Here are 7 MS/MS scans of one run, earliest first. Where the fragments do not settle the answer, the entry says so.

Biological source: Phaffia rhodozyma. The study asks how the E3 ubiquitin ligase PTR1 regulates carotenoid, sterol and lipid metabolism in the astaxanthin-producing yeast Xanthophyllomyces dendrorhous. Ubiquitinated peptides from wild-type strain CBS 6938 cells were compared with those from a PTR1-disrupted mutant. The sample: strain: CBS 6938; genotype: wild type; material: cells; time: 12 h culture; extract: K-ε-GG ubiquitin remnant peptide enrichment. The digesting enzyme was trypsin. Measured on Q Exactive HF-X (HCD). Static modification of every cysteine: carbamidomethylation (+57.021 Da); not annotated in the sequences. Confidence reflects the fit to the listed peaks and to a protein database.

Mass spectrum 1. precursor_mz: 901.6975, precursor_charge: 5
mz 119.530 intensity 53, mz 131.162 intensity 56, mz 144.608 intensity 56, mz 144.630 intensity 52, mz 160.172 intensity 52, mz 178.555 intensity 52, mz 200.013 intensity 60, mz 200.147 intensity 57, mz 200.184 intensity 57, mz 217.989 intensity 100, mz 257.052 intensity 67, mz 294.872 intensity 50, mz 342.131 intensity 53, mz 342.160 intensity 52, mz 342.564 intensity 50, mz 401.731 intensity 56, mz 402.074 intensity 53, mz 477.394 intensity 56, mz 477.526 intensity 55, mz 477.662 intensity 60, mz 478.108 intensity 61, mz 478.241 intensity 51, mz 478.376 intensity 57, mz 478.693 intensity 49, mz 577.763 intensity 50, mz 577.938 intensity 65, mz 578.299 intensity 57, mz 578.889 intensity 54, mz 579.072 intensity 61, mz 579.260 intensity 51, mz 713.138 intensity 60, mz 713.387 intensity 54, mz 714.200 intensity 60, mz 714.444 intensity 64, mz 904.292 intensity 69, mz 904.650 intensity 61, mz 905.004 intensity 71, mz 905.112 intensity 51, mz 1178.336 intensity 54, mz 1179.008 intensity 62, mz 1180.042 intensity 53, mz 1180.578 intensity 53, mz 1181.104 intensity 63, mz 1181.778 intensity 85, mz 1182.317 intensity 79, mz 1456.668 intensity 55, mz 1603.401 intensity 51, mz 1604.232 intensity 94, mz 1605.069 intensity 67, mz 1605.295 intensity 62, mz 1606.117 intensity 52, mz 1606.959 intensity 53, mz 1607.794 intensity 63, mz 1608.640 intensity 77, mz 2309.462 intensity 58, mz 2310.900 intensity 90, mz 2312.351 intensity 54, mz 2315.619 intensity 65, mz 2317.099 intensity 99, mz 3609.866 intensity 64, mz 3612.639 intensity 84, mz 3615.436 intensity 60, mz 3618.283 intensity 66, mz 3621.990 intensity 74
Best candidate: unidentified

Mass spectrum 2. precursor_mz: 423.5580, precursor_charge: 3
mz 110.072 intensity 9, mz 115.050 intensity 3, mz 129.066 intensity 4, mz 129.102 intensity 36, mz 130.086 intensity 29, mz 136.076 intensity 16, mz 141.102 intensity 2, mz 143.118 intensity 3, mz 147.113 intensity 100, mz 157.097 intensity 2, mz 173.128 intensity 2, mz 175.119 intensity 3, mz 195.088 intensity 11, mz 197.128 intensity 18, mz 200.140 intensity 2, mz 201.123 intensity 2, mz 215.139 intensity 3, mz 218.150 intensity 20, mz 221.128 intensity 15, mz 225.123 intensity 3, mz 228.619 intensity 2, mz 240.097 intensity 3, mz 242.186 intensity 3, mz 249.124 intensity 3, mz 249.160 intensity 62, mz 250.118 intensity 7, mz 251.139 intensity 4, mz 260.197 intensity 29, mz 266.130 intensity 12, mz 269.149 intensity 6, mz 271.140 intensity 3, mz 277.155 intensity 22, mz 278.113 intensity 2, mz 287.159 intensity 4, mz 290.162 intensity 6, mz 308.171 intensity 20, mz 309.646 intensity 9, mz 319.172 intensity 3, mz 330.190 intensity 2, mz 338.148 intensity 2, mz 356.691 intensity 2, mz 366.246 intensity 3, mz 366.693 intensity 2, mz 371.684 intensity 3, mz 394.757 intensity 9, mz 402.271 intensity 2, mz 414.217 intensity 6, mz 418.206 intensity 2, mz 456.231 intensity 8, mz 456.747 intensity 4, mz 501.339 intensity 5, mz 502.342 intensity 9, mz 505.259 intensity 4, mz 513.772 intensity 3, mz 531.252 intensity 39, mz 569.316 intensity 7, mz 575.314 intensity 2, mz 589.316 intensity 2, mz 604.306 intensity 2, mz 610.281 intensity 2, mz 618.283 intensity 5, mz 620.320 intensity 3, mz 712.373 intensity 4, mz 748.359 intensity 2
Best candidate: ELNSLHK(gg)DAK
Estimated probability: 90%
Ions assigned:
mz 110.072 intensity 9 "Imm-H", mz 115.050 intensity 3 "none", mz 129.066 intensity 4 "none", mz 129.102 intensity 36 "y1-H2O", mz 130.086 intensity 29 "y1-NH3", mz 136.076 intensity 16 "none", mz 141.102 intensity 2 "none", mz 143.118 intensity 3 "none", mz 147.113 intensity 100 "y1", mz 157.097 intensity 2 "none", mz 173.128 intensity 2 "none", mz 175.119 intensity 3 "none", mz 195.088 intensity 11 "none", mz 197.128 intensity 18 "none", mz 200.140 intensity 2 "y2-H2O", mz 201.123 intensity 2 "y2-NH3", mz 215.139 intensity 3 "a2", mz 218.150 intensity 20 "y2", mz 221.128 intensity 15 "none", mz 225.123 intensity 3 "b2-H2O", mz 228.619 intensity 2 "none", mz 240.097 intensity 3 "none", mz 242.186 intensity 3 "none", mz 249.124 intensity 3 "none", mz 249.160 intensity 62 "none", mz 250.118 intensity 7 "none", mz 251.139 intensity 4 "none", mz 260.197 intensity 29 "none", mz 266.130 intensity 12 "none", mz 269.149 intensity 6 "none", mz 271.140 intensity 3 "none", mz 277.155 intensity 22 "none", mz 278.113 intensity 2 "none", mz 287.159 intensity 4 "none", mz 290.162 intensity 6 "none", mz 308.171 intensity 20 "none", mz 309.646 intensity 9 "none", mz 319.172 intensity 3 "none", mz 330.190 intensity 2 "none", mz 338.148 intensity 2 "none", mz 356.691 intensity 2 "y5^2+", mz 366.246 intensity 3 "none", mz 366.693 intensity 2 "none", mz 371.684 intensity 3 "none", mz 394.757 intensity 9 "none", mz 402.271 intensity 2 "none", mz 414.217 intensity 6 "none", mz 418.206 intensity 2 "none", mz 456.231 intensity 8 "none", mz 456.747 intensity 4 "y7^2+", mz 501.339 intensity 5 "none", mz 502.342 intensity 9 "none", mz 505.259 intensity 4 "y8-NH3^2+", mz 513.772 intensity 3 "y8^2+", mz 531.252 intensity 39 "none", mz 569.316 intensity 7 "none", mz 575.314 intensity 2 "y4", mz 589.316 intensity 2 "none", mz 604.306 intensity 2 "none", mz 610.281 intensity 2 "none", mz 618.283 intensity 5 "none", mz 620.320 intensity 3 "none", mz 712.373 intensity 4 "y5", mz 748.359 intensity 2 "none"

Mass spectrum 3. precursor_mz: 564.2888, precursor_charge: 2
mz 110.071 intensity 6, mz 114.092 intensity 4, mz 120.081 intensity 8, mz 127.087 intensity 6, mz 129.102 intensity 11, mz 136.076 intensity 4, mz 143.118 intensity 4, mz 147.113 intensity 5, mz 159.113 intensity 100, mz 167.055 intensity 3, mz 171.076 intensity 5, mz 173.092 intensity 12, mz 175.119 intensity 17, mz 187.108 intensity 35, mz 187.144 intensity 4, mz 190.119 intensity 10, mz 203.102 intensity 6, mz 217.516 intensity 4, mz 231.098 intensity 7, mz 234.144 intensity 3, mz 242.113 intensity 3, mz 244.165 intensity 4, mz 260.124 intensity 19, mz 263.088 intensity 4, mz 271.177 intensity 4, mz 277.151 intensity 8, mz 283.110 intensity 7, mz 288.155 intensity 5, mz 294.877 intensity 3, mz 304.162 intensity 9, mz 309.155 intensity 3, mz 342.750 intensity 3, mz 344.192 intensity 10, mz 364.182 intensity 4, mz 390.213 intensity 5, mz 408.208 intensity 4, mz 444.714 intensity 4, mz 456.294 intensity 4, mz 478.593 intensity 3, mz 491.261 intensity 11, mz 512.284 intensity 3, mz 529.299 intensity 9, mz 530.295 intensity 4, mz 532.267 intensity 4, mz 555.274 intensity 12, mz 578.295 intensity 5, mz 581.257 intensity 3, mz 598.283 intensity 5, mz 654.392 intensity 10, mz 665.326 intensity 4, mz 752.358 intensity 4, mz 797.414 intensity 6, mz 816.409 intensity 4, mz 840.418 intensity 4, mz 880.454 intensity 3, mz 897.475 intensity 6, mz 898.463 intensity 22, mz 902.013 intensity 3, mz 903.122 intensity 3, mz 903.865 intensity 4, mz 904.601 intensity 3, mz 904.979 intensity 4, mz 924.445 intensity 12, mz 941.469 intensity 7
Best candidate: TEENPTPAIR
Estimated probability: 65%
Could also be: anything else, probability 35%
Ions assigned:
mz 110.071 intensity 6 "none", mz 114.092 intensity 4 "none", mz 120.081 intensity 8 "none", mz 127.087 intensity 6 "none", mz 129.102 intensity 11 "none", mz 136.076 intensity 4 "none", mz 143.118 intensity 4 "none", mz 147.113 intensity 5 "none", mz 159.113 intensity 100 "none", mz 167.055 intensity 3 "none", mz 171.076 intensity 5 "none", mz 173.092 intensity 12 "none", mz 175.119 intensity 17 "y1", mz 187.108 intensity 35 "none", mz 187.144 intensity 4 "none", mz 190.119 intensity 10 "none", mz 203.102 intensity 6 "a2", mz 217.516 intensity 4 "none", mz 231.098 intensity 7 "b2", mz 234.144 intensity 3 "none", mz 242.113 intensity 3 "none", mz 244.165 intensity 4 "none", mz 260.124 intensity 19 "none", mz 263.088 intensity 4 "none", mz 271.177 intensity 4 "y2-NH3", mz 277.151 intensity 8 "none", mz 283.110 intensity 7 "none", mz 288.155 intensity 5 "none", mz 294.877 intensity 3 "none", mz 304.162 intensity 9 "none", mz 309.155 intensity 3 "none", mz 342.750 intensity 3 "none", mz 344.192 intensity 10 "none", mz 364.182 intensity 4 "none", mz 390.213 intensity 5 "none", mz 408.208 intensity 4 "none", mz 444.714 intensity 4 "none", mz 456.294 intensity 4 "y4", mz 478.593 intensity 3 "none", mz 491.261 intensity 11 "none", mz 512.284 intensity 3 "none", mz 529.299 intensity 9 "none", mz 530.295 intensity 4 "none", mz 532.267 intensity 4 "none", mz 555.274 intensity 12 "none", mz 578.295 intensity 5 "none", mz 581.257 intensity 3 "none", mz 598.283 intensity 5 "none", mz 654.392 intensity 10 "y6", mz 665.326 intensity 4 "none", mz 752.358 intensity 4 "none", mz 797.414 intensity 6 "none", mz 816.409 intensity 4 "none", mz 840.418 intensity 4 "none", mz 880.454 intensity 3 "y8-NH3", mz 897.475 intensity 6 "y8", mz 898.463 intensity 22 "none", mz 902.013 intensity 3 "none", mz 903.122 intensity 3 "none", mz 903.865 intensity 4 "none", mz 904.601 intensity 3 "none", mz 904.979 intensity 4 "none", mz 924.445 intensity 12 "none", mz 941.469 intensity 7 "none"

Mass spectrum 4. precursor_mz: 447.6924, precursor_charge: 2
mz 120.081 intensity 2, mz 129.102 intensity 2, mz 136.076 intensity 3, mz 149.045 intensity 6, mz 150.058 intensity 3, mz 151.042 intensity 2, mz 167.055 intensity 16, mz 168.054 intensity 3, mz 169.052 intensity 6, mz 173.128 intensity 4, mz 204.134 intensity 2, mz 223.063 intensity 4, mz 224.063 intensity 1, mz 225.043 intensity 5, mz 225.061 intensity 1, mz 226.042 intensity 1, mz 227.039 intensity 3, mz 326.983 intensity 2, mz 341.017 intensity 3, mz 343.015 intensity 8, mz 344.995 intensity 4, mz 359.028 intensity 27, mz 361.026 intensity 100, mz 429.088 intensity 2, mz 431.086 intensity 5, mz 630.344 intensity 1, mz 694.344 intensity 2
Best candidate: no peptide assigned

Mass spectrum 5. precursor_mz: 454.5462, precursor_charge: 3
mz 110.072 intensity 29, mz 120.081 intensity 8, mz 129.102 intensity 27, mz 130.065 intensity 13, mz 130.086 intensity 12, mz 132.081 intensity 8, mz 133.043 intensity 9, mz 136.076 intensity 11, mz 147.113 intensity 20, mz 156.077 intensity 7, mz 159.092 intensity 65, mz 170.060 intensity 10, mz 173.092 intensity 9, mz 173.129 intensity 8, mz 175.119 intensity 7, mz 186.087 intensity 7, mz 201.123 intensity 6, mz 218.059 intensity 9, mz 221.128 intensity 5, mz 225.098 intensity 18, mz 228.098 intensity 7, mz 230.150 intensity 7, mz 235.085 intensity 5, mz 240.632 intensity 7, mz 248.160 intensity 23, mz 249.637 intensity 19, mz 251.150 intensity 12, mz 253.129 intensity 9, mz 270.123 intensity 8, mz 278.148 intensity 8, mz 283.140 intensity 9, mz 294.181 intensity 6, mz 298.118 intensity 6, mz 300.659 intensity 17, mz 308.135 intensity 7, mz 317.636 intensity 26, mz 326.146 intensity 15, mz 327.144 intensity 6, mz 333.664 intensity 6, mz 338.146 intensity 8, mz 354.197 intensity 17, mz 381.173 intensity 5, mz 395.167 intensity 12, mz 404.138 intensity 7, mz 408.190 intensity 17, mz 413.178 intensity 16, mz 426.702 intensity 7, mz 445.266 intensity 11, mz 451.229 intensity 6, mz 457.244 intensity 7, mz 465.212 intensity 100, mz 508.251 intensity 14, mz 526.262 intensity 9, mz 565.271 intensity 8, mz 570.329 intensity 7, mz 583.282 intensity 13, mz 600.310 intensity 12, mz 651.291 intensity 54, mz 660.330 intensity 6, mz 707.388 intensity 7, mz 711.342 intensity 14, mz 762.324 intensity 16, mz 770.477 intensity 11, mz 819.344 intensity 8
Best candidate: TSHSLGQWGCTK
Estimated probability: 99%
Ions assigned:
mz 110.072 intensity 29 "Imm-H", mz 120.081 intensity 8 "none", mz 129.102 intensity 27 "y1-H2O", mz 130.065 intensity 13 "none", mz 130.086 intensity 12 "y1-NH3", mz 132.081 intensity 8 "none", mz 133.043 intensity 9 "Imm-C(cam)", mz 136.076 intensity 11 "none", mz 147.113 intensity 20 "y1", mz 156.077 intensity 7 "none", mz 159.092 intensity 65 "Imm-W", mz 170.060 intensity 10 "none", mz 173.092 intensity 9 "none", mz 173.129 intensity 8 "int SL-CO", mz 175.119 intensity 7 "none", mz 186.087 intensity 7 "int GQ", mz 201.123 intensity 6 "int SL", mz 218.059 intensity 9 "int GC", mz 221.128 intensity 5 "none", mz 225.098 intensity 18 "int SH", mz 228.098 intensity 7 "none", mz 230.150 intensity 7 "y2-H2O", mz 235.085 intensity 5 "none", mz 240.632 intensity 7 "none", mz 248.160 intensity 23 "y2", mz 249.637 intensity 19 "none", mz 251.150 intensity 12 "none", mz 253.129 intensity 9 "none", mz 270.123 intensity 8 "none", mz 278.148 intensity 8 "none", mz 283.140 intensity 9 "b6-H2O^2+", mz 294.181 intensity 6 "none", mz 298.118 intensity 6 "none", mz 300.659 intensity 17 "none", mz 308.135 intensity 7 "b3-H2O", mz 317.636 intensity 26 "y5-NH3^2+", mz 326.146 intensity 15 "b3", mz 327.144 intensity 6 "none", mz 333.664 intensity 6 "none", mz 338.146 intensity 8 "none", mz 354.197 intensity 17 "none", mz 381.173 intensity 5 "y6-H2O^2+", mz 395.167 intensity 12 "b4-H2O", mz 404.138 intensity 7 "int WGC", mz 408.190 intensity 17 "y3", mz 413.178 intensity 16 "b4", mz 426.702 intensity 7 "none", mz 445.266 intensity 11 "none", mz 451.229 intensity 6 "none", mz 457.244 intensity 7 "none", mz 465.212 intensity 100 "y4", mz 508.251 intensity 14 "b5-H2O", mz 526.262 intensity 9 "b5", mz 565.271 intensity 8 "b6-H2O", mz 570.329 intensity 7 "none", mz 583.282 intensity 13 "b6", mz 600.310 intensity 12 "none", mz 651.291 intensity 54 "y5", mz 660.330 intensity 6 "none", mz 707.388 intensity 7 "none", mz 711.342 intensity 14 "b7", mz 762.324 intensity 16 "y6-NH3", mz 770.477 intensity 11 "none", mz 819.344 intensity 8 "y7-NH3"

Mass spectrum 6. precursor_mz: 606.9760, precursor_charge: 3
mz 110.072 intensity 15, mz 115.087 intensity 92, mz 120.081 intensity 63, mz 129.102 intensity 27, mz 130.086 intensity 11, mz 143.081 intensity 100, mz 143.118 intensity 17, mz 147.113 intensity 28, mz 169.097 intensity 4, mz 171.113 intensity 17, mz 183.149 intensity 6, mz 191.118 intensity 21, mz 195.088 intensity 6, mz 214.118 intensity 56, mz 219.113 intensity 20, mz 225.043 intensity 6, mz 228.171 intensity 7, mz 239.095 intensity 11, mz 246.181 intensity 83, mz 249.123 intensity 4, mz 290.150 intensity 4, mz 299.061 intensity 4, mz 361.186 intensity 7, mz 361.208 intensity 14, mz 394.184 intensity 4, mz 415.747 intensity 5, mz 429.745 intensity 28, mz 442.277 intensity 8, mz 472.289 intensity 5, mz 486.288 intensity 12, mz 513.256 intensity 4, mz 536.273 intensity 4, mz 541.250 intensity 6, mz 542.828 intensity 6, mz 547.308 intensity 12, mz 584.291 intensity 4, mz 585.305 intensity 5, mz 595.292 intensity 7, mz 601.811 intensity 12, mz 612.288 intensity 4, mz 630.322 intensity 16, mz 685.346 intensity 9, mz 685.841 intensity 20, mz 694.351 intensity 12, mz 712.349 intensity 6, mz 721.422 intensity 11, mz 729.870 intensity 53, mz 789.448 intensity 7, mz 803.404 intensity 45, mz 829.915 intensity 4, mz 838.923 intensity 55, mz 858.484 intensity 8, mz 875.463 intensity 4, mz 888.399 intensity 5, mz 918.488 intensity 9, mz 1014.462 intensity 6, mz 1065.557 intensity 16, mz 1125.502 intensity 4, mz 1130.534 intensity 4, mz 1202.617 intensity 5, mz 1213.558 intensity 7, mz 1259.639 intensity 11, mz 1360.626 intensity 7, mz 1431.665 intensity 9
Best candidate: unidentified

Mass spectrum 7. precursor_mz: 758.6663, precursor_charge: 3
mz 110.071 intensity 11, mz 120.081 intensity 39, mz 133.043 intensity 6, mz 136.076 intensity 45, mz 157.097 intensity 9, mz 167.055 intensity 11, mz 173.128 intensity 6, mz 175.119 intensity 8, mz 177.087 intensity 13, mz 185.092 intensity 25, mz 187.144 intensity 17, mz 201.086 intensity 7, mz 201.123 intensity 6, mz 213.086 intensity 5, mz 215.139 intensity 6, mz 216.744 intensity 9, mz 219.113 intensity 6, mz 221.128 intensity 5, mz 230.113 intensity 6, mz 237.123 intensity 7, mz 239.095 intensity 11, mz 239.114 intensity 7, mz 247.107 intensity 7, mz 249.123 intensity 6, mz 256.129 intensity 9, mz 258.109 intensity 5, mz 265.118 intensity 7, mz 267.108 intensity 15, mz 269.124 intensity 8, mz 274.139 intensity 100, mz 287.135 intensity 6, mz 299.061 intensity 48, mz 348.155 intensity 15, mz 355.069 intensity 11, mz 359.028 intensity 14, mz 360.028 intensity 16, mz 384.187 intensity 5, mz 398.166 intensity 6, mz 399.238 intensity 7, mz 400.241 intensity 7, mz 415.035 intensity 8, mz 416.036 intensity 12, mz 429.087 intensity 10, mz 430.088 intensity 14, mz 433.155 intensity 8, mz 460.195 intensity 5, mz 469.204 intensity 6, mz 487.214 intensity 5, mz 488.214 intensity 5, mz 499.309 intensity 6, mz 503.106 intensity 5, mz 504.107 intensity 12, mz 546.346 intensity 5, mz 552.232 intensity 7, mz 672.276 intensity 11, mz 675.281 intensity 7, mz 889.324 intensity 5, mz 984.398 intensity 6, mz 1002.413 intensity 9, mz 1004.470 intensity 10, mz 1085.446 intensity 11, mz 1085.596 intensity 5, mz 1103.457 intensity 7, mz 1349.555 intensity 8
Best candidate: (pyro)-QTCGK(gg)CGLTYTFAEGTQPSA
Estimated probability: 90%
Ions assigned:
mz 110.071 intensity 11 "none", mz 120.081 intensity 39 "Imm-F", mz 133.043 intensity 6 "Imm-C(cam)", mz 136.076 intensity 45 "Imm-Y", mz 157.097 intensity 9 "none", mz 167.055 intensity 11 "none", mz 173.128 intensity 6 "none", mz 175.119 intensity 8 "none", mz 177.087 intensity 13 "y2", mz 185.092 intensity 25 "a2", mz 187.144 intensity 17 "int LT-CO", mz 201.086 intensity 7 "int AE", mz 201.123 intensity 6 "none", mz 213.086 intensity 5 "b2", mz 215.139 intensity 6 "int LT", mz 216.744 intensity 9 "none", mz 219.113 intensity 6 "int FA", mz 221.128 intensity 5 "int TF-CO", mz 230.113 intensity 6 "int TQ", mz 237.123 intensity 7 "int TY-CO", mz 239.095 intensity 11 "none", mz 239.114 intensity 7 "none", mz 247.107 intensity 7 "int TY-H2O", mz 249.123 intensity 6 "int TF", mz 256.129 intensity 9 "y3-H2O", mz 258.109 intensity 5 "int AEG", mz 265.118 intensity 7 "int TY", mz 267.108 intensity 15 "none", mz 269.124 intensity 8 "int GTQ-H2O", mz 274.139 intensity 100 "y3", mz 287.135 intensity 6 "int GTQ", mz 299.061 intensity 48 "none", mz 348.155 intensity 15 "int FAE", mz 355.069 intensity 11 "none", mz 359.028 intensity 14 "none", mz 360.028 intensity 16 "none", mz 384.187 intensity 5 "y4-H2O", mz 398.166 intensity 6 "none", mz 399.238 intensity 7 "none", mz 400.241 intensity 7 "none", mz 415.035 intensity 8 "none", mz 416.036 intensity 12 "none", mz 429.087 intensity 10 "none", mz 430.088 intensity 14 "none", mz 433.155 intensity 8 "none", mz 460.195 intensity 5 "int CGK(gg)", mz 469.204 intensity 6 "none", mz 487.214 intensity 5 "none", mz 488.214 intensity 5 "none", mz 499.309 intensity 6 "none", mz 503.106 intensity 5 "none", mz 504.107 intensity 12 "none", mz 546.346 intensity 5 "none", mz 552.232 intensity 7 "b9^2+", mz 672.276 intensity 11 "b5", mz 675.281 intensity 7 "b11-H2O^2+", mz 889.324 intensity 5 "b7", mz 984.398 intensity 6 "b8-H2O", mz 1002.413 intensity 9 "b8", mz 1004.470 intensity 10 "none", mz 1085.446 intensity 11 "b9-H2O", mz 1085.596 intensity 5 "none", mz 1103.457 intensity 7 "b9", mz 1349.555 intensity 8 "b11-H2O"